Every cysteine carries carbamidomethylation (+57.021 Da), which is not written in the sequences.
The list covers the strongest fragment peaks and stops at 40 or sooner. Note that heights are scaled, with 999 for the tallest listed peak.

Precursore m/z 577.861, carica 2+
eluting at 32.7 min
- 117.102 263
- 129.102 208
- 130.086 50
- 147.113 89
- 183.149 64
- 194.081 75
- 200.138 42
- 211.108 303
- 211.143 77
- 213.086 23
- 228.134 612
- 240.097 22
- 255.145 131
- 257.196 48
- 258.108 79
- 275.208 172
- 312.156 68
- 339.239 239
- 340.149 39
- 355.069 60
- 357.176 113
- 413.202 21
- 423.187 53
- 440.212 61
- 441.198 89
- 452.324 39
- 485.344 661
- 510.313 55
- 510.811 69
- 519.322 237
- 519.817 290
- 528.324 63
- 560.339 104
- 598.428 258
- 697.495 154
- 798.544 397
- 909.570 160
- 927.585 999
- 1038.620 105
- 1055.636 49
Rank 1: VQETVLPIKK
Chance of being right: 0.99
Modifications: none
Formula: C53H95N13O15
Calculated monoisotopic mass: 1153.7071 Da
Explained intensity: 86%
Bond coverage: 8 of 9
Source protein: Methyl-CpG-binding protein 2 (MECP2, P51608)
Species: Homo sapiens
Observed mass: 1153.707 Da
Labelled peaks: y1 (147.113), y2 (275.208), y4 (485.344), y5 (598.428), y6 (697.495), y7 (798.544), y8 (927.585), y9 (1055.636), y9²⁺ (528.324), b2 (228.134), b3 (357.176), y1-H2O (129.102), y1-NH3 (130.086), y2-H2O (257.196), y8-H2O (909.570), y9-NH3 (1038.620), y9-H2O²⁺ (519.322), y9-NH3²⁺ (519.817), b2-NH3 (211.108), b3-NH3 (340.149), b4-H2O (440.212), b4-NH3 (441.198), a2 (200.138), LP-CO internal (183.149), LP internal (211.143), QE-H2O internal (240.097), QE internal (258.108), PIK internal (339.239), LPIK internal (452.324)

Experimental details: The biological source of the sample is Homo sapiens. Fragmentation method: HCD.